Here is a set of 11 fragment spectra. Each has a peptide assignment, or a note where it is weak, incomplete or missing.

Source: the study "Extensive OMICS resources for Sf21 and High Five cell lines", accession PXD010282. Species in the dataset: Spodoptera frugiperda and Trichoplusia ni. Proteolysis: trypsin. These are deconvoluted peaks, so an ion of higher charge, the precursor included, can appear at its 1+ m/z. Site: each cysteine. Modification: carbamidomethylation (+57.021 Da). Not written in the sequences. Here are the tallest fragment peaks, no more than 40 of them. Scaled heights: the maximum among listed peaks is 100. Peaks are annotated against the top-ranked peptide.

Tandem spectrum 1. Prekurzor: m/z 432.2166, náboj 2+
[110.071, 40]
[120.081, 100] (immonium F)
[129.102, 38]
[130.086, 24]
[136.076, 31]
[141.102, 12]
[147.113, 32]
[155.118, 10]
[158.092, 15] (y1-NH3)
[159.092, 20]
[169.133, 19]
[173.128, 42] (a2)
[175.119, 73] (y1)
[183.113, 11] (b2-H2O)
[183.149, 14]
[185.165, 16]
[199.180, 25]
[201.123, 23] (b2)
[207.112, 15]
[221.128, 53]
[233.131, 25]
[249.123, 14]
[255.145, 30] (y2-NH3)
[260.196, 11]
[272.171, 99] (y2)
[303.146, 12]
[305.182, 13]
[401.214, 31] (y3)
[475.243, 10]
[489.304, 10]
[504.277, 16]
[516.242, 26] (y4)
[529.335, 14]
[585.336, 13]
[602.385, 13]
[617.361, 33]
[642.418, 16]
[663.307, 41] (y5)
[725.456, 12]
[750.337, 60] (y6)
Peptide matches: {"LSFDEPR": "fairly confident, 95%"}
Monoisotopic mass: 862.4185 Da | Share of listed intensity explained: 49% | Cleavages seen: 6 of 6 | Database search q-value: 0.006 | Neutral mass: 862.419 Da

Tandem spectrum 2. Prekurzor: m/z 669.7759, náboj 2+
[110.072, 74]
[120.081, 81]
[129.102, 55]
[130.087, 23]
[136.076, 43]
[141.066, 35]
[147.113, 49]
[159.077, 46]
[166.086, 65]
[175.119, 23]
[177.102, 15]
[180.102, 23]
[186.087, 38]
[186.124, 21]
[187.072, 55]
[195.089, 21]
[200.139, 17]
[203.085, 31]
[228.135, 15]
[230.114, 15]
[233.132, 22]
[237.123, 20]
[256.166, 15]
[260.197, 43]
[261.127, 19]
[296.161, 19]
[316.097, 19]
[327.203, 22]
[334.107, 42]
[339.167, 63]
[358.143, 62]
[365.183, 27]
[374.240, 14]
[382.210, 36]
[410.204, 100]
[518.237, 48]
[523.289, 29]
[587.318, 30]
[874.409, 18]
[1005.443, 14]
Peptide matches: no confident match
Neutral mass: 1337.537 Da

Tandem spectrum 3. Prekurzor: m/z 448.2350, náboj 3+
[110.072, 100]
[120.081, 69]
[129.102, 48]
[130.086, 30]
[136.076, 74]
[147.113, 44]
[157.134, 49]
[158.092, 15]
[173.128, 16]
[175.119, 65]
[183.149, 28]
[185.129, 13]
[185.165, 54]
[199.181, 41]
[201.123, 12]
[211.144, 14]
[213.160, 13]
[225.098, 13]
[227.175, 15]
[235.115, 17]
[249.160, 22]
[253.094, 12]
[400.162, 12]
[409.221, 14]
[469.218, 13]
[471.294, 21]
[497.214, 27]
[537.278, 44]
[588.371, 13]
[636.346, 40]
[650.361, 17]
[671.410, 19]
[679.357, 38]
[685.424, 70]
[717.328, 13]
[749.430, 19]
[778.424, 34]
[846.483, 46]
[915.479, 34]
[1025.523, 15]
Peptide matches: no confident match
Neutral mass: 1341.683 Da

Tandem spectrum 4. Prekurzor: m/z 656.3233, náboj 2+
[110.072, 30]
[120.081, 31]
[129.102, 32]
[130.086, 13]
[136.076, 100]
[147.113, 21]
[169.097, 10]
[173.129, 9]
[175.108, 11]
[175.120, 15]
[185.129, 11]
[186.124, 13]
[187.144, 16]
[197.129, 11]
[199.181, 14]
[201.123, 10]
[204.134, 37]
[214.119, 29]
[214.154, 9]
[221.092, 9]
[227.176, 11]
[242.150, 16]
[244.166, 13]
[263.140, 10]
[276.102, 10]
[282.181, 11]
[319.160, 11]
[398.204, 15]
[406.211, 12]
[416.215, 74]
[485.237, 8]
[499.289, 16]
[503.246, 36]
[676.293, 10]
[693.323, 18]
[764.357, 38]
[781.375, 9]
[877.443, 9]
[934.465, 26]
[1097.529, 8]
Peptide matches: no reliable match
Neutral mass: 1310.632 Da

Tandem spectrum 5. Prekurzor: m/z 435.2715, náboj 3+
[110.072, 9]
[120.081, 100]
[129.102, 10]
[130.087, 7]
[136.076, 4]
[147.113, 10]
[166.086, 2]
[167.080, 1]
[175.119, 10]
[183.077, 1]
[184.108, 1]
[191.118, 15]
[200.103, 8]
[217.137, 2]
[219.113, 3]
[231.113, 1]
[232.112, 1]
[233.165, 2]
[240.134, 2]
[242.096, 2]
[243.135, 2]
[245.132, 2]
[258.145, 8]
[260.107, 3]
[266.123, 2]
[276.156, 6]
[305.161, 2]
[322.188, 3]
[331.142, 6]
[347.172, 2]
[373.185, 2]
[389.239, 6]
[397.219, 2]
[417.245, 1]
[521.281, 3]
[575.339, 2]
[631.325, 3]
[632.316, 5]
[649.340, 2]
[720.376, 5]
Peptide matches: no reliable match
Neutral mass: 1302.793 Da

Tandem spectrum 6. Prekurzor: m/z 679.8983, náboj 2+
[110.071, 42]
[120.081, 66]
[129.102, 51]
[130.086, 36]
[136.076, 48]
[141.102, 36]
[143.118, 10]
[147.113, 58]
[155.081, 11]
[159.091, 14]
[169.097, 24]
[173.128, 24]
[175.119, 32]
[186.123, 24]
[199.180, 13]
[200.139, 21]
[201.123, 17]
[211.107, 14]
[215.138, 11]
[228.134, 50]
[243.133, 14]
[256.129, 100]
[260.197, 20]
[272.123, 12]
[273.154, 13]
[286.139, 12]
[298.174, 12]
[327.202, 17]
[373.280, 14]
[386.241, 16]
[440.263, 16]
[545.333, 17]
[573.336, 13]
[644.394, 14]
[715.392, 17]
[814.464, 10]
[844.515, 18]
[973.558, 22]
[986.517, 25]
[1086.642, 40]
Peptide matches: no confident match
Neutral mass: 1357.782 Da

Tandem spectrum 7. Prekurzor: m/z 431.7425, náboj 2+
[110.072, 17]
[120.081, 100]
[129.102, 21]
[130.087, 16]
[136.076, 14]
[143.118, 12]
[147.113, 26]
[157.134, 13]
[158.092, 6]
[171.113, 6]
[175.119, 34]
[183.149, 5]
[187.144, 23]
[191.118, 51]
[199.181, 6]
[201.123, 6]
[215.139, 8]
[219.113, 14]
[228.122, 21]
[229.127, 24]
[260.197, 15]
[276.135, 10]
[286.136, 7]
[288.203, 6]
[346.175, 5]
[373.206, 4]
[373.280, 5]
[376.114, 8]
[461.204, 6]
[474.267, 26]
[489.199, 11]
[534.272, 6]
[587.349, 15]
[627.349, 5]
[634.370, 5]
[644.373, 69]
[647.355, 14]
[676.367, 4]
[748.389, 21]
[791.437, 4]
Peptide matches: none found
Neutral mass: 861.470 Da

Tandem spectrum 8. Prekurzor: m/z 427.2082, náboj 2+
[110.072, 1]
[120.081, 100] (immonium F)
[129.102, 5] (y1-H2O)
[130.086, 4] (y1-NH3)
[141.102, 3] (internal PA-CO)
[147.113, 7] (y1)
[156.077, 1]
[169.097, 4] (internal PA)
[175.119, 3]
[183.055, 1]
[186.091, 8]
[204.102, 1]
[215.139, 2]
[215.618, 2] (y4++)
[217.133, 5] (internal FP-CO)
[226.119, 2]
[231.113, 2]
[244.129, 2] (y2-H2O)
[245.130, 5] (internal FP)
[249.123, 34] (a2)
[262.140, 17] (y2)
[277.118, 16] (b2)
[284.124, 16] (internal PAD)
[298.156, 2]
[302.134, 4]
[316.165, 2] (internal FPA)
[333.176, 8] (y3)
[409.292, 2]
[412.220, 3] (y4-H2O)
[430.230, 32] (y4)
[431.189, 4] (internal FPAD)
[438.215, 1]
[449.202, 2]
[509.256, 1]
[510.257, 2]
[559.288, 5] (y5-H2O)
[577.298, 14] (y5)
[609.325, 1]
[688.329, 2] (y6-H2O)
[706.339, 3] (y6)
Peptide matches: {"FEFPADK": "confident, 98%"}
Monoisotopic mass: 852.4018 Da | Share of listed intensity explained: 89% | Cleavages seen: 6 of 6 | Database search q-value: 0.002 | Neutral mass: 852.402 Da

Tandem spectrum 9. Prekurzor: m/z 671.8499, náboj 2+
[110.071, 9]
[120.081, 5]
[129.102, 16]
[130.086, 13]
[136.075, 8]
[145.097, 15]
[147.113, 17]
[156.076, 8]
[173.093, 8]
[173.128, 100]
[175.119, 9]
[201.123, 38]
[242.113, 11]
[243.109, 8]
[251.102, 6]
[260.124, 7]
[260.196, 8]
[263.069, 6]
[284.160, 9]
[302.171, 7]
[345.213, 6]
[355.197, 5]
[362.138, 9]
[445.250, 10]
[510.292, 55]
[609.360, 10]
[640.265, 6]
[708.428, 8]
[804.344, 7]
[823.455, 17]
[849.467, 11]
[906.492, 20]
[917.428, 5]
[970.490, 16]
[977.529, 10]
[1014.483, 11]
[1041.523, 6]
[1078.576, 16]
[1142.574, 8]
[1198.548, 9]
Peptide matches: not identified
Neutral mass: 1341.685 Da

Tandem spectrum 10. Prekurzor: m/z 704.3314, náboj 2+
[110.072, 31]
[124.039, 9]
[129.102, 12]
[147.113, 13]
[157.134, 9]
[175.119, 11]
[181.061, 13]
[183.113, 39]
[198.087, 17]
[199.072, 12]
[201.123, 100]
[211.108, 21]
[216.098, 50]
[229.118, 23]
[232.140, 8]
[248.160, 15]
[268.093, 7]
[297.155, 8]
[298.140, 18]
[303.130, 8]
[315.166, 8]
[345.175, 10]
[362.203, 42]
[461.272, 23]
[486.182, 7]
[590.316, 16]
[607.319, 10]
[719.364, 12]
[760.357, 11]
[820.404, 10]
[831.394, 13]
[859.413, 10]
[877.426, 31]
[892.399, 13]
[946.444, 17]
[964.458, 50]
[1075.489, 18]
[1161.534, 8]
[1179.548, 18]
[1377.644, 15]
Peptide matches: no peptide assigned
Neutral mass: 1406.648 Da

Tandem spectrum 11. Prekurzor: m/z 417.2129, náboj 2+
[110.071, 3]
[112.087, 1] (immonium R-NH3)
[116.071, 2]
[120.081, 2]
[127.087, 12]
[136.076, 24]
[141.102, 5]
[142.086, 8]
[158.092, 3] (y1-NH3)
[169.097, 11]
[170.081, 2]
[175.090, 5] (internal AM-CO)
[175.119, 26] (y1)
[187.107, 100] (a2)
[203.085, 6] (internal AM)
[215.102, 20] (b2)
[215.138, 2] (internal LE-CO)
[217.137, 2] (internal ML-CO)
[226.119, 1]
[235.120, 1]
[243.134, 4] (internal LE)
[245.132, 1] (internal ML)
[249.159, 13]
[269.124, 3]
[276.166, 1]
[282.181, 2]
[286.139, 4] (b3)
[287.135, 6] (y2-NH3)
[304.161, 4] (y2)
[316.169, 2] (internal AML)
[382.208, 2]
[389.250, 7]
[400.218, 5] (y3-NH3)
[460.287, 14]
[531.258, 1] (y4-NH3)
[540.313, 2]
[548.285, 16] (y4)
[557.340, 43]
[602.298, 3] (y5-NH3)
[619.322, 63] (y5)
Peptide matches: {"DVAMLER": "tentative, 45%"}
Neutral mass: 832.411 Da